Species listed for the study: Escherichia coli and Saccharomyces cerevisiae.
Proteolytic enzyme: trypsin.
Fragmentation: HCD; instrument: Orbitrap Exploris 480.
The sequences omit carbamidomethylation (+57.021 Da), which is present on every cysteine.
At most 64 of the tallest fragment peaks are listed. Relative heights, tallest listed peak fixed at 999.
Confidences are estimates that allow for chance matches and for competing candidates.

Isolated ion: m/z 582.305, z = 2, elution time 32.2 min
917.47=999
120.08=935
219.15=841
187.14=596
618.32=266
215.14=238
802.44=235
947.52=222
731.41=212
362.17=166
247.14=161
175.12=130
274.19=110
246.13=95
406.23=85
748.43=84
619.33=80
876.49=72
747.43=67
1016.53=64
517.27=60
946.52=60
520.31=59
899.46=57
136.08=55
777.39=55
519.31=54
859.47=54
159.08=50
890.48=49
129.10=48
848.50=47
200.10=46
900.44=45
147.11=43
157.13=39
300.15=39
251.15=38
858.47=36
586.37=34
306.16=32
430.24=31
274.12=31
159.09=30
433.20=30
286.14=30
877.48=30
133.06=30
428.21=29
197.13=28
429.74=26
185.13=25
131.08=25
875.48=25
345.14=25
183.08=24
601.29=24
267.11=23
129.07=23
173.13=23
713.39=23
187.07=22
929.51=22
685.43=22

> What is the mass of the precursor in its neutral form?
1162.595 Da, which is the difference m/z − 1.00728 multiplied by 2.

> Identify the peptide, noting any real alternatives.
1. FVDALTNEVR - 99%

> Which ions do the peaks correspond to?
imm. F: 120.08
int. AL-CO: 157.13
int. DA-CO: 159.08
y1+: 175.12
int. AL: 185.13
int. DA: 187.07
a2+: 219.15
b2+: 247.14
y2+: 274.19
int. VDA: 286.14
int. DAL: 300.15
b3+: 362.17
b4+: 433.20
y4+: 517.27
y5-NH3+: 601.29
y5+: 618.32
y6-H2O+: 713.39
y6+: 731.41
y7+: 802.44
y8-H2O+: 899.46
y8-NH3+: 900.44
y8+: 917.47
y9+: 1016.53
Likely also present: TLAQEVLGTTK, charge 2, m/z 580.83; its peaks: y1+ 147.11, b2+ 215.14, y4+ 406.23, y5+ 519.31, y7+ 747.43, y9+ 946.52